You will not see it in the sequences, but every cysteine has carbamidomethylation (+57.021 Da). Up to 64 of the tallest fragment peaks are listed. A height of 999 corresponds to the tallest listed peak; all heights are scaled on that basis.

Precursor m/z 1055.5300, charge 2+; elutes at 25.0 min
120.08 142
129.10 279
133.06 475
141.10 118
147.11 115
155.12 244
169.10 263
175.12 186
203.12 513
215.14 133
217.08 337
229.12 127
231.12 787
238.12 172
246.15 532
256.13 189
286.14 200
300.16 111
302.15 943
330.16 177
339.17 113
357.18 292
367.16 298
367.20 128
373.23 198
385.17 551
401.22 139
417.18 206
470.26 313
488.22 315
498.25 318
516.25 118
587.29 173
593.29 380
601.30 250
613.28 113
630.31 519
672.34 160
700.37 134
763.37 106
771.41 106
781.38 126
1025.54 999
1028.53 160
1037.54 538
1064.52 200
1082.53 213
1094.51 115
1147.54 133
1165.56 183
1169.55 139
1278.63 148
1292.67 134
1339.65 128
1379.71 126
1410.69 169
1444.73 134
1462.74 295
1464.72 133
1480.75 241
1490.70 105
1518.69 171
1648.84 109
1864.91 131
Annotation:
133.06	y1
246.15	y2
630.31	y6
1028.53	y10
1339.65	y13
1410.69	y14
231.12	b2
302.15	b3
401.22	b4
516.25	b5
587.29	b6
700.37	b7
771.41	b8
1082.53	b11
1292.67	b13
1379.71	b14
1480.75	b15
1648.84	b17
1864.91	b19
229.12	y2-NH3
357.18	y3-H2O
613.28	y6-NH3
1064.52	b11-H2O
1462.74	b15-H2O
203.12	a2
373.23	a4
141.10	int PA-CO
169.10	int PA
217.08	int SE
238.12	int PAS-H2O
256.13	int PAS
286.14	int AVD
300.16	int DAL
330.16	int SEI
385.17	int PASE
417.18	int MAVD
498.25	int PASEI
Call: VMAVDALASSHPLSTPASEIN
Match probability: 99%
Runners-up: none
Molecular formula: C90H148N24O32S; Calculated monoisotopic mass: 2109.0412 Da; Share of listed intensity explained: 61%; Backbone bonds with an ion: 14 of 20; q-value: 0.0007; From protein: Aminopeptidase N (ANPEP, P15144); Protein positions: 443-463; Organism: Homo sapiens; Neutral mass: 2109.045 Da

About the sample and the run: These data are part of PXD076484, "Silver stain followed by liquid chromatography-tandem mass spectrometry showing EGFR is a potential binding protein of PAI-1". Biological source: Homo sapiens. The sample: strain: Panc-1; material: pancreatic ductal adenocarcinoma cells; treatment: pull-down with bait Flag-PAI-1; extract: anti-Flag immunoprecipitate. The protease used was trypsin. Instrument = Q Exactive Plus; fragmentation = HCD.